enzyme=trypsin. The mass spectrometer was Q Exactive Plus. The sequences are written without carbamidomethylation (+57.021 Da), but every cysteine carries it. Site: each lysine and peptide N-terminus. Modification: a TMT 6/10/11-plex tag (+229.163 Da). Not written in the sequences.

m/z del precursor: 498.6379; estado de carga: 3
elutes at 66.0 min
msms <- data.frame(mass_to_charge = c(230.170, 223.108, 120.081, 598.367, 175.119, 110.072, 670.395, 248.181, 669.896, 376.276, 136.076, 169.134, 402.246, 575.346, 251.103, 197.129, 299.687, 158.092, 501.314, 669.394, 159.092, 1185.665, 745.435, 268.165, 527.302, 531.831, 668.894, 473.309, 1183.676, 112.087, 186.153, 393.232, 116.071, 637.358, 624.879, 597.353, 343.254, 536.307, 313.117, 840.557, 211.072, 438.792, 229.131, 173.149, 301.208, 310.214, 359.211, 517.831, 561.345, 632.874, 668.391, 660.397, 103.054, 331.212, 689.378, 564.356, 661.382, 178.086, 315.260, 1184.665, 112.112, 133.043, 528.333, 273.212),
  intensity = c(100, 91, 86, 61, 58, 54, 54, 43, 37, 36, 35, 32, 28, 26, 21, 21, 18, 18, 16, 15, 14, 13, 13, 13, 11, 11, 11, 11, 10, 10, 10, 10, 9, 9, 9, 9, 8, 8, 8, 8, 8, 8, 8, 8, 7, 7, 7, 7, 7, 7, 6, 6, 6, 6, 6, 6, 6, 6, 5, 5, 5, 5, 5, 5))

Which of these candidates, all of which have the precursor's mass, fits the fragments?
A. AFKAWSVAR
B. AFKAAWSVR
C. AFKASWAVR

Option A.

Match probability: 99%
Peak assignments:
y1 175.119
y6 689.378
y8^2 597.353
b1 301.208
b4^2 438.792
b5^2 531.831
b6^2 575.346
b7^2 624.879
b8^2 660.397
y1-NH3 158.092
y2-NH3 229.131
a1 273.212
imm. R-NH3 112.087
imm. F 120.081
imm. W 159.092
intact tag 230.170